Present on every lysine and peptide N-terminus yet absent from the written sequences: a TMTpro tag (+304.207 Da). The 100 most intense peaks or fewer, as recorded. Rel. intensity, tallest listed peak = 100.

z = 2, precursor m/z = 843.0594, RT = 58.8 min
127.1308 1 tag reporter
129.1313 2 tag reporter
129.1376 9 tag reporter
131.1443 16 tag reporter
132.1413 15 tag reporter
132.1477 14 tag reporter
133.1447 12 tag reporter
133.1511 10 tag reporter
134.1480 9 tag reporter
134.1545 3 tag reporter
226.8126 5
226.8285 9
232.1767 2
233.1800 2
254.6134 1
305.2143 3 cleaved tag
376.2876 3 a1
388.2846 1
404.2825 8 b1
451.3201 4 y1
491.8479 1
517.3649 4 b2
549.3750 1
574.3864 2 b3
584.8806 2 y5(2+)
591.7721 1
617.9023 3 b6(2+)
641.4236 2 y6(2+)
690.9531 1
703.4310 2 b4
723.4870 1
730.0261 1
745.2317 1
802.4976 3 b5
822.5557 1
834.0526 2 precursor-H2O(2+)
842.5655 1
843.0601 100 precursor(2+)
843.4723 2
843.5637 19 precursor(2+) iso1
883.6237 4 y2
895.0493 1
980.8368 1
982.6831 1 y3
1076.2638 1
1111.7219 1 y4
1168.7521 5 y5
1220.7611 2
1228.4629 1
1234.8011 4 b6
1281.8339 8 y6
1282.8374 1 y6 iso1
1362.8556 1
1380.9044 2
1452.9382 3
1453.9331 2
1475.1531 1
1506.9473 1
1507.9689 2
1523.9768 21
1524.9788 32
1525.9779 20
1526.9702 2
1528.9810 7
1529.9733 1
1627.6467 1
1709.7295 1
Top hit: VLGEVKK
ID confidence: high, 99%
Modifications: only the fixed ones | Chemical formula: C59[13C]21H140N12[15N]6O19 | Theoretical neutral mass: 1684.1069 Da | Precursor error: -1.6 ppm | Share of listed intensity explained: 67% | Cleavages seen: 6 of 6 | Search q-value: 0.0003

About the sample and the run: Digestion was done with trypsin. Data were collected on Orbitrap Fusion Lumos.